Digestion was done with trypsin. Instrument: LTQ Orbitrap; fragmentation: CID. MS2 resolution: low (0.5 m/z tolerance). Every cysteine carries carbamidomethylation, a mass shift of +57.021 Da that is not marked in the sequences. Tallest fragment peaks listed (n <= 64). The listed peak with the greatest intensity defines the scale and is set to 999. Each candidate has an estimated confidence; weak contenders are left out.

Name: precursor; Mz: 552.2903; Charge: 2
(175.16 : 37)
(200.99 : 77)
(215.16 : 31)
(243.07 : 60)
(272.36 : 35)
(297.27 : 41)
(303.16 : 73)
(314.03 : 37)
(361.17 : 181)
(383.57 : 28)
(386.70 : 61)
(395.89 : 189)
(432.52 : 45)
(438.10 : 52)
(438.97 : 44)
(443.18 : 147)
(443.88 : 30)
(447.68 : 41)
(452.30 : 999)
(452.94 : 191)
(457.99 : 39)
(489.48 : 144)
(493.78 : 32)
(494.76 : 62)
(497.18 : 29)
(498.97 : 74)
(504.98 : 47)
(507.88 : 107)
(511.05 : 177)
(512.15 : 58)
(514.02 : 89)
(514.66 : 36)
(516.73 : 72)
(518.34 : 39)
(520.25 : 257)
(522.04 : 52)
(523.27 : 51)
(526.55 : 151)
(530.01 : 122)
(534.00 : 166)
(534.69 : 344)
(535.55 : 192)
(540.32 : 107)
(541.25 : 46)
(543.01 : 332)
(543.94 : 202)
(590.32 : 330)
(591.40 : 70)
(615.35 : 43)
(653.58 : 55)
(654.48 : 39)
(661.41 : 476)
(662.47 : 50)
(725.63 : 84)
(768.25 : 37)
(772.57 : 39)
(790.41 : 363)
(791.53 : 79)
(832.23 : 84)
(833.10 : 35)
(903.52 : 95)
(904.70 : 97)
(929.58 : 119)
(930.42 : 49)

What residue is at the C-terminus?
Arginine, written R.

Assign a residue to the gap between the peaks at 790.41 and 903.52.
Between the peaks lies a gap of 113.11, matching leucine or isoleucine (L/I), for which the residue mass is 113.08.

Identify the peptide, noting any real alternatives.
AEIEATKGER
Certainty: 0.99

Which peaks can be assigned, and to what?
y1 175.16; b2 200.99; y3 361.17; y7++ 395.89; b4 443.18; y8++ 452.30; y4 489.48; y9-H2O++ 507.88; y9++ 516.73; precursor-H2O++ 543.01; y5 590.32; y5 isotope 591.40; b6 615.35; y6 661.41; y6 isotope 662.47; y7 790.41; y7 isotope 791.53; y8 903.52; b9 929.58; b9 isotope 930.42

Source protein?
Uncharacterized protein (Tb07.22O10.840, Q57XL0), residues 309 to 318.

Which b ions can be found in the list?
b2, b4, b6 and b9.

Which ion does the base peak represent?
The ion y8++ accounts for m/z 452.30: the last 8 residues (IEATKGER), charge 2+.